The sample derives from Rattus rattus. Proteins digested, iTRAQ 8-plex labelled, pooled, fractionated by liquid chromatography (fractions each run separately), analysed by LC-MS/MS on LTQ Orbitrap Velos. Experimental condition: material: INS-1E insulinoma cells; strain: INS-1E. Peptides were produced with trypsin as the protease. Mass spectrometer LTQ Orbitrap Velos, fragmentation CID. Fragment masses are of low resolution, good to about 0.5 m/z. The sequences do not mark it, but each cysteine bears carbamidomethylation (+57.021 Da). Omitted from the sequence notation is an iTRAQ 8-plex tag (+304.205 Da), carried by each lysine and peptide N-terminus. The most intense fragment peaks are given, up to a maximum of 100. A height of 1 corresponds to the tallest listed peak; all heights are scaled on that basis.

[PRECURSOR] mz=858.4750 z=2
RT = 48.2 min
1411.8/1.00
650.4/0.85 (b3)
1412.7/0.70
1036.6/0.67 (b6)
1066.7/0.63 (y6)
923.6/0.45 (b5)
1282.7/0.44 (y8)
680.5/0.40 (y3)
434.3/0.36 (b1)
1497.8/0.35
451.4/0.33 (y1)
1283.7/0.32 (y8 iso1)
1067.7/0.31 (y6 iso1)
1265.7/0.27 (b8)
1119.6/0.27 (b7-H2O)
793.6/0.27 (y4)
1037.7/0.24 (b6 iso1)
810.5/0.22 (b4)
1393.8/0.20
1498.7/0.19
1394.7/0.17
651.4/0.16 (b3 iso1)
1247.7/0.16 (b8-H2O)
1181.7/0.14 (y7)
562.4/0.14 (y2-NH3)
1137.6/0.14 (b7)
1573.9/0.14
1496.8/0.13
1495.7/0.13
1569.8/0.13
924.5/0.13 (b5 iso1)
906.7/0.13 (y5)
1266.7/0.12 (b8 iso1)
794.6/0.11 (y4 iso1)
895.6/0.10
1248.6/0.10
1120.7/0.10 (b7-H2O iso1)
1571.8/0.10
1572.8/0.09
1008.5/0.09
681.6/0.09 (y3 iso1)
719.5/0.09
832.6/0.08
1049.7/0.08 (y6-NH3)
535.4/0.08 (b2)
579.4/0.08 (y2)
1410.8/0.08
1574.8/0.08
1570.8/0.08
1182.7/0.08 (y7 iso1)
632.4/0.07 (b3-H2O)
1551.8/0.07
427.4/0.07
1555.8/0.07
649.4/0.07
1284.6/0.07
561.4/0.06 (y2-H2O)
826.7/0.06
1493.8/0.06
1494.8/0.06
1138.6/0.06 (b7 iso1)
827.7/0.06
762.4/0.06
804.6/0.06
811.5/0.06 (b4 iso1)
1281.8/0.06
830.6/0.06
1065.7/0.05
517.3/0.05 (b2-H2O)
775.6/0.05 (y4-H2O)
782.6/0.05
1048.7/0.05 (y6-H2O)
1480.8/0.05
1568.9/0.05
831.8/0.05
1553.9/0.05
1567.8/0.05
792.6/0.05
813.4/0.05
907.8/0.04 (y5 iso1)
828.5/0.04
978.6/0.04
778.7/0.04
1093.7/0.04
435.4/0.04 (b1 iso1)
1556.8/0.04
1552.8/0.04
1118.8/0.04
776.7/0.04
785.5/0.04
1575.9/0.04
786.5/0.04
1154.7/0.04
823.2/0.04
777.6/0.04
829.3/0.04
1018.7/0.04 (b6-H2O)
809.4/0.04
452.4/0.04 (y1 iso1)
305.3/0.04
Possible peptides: {"ETDCLLTQK": 0.99}
PTMs: only the fixed ones
Elemental formula: C59[13C]14H126N18[15N]2O24S
Calculated mass: 1714.9385 Da
Error: -1.8 ppm
Share of listed intensity explained: 58%
Residues the ladder does not order: none